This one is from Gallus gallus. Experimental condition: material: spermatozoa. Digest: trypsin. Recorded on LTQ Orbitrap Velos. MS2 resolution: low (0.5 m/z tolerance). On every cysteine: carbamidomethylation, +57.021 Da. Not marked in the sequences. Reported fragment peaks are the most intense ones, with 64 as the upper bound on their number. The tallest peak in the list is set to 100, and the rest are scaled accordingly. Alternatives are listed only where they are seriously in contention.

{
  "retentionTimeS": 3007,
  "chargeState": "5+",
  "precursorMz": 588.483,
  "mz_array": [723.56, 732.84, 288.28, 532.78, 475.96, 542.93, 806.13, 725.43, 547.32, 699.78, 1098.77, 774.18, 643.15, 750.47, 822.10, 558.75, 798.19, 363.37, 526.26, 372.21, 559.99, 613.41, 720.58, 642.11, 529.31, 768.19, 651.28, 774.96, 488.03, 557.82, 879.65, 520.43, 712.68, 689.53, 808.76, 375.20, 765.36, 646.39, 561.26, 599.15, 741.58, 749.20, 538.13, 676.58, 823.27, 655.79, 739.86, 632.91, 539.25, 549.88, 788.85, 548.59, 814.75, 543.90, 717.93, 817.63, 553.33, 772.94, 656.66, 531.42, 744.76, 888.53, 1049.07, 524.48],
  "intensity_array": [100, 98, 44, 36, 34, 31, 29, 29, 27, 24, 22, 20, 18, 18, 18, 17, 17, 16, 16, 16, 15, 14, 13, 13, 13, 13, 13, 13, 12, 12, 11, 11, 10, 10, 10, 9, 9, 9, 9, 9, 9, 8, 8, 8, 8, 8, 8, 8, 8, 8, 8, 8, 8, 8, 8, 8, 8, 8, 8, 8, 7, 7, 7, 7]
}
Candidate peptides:
1. THHQANNFNVFEGM[+15.9949]VCHGVPVATISR - 0.99
Monoisotopic mass: 2937.3763 Da; Explained intensity: 34%; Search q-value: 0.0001; Source protein: Dihydropyrimidinase (DPYS, A0A8V0YK52); Protein positions: 463-488; Protein's organism: Gallus gallus
Matched peaks:
mz,ion
375.20,y3
547.32,y5
646.39,y6
750.47,y14²⁺
814.75,y15²⁺
888.53,y16²⁺
288.28,b5²⁺
532.78,b9²⁺
655.79,b11²⁺
720.58,b12²⁺
749.20,b13²⁺
1049.07,b18²⁺
1098.77,b19²⁺
732.84,b19³⁺
529.31,y5-H2O
725.43,y7-H2O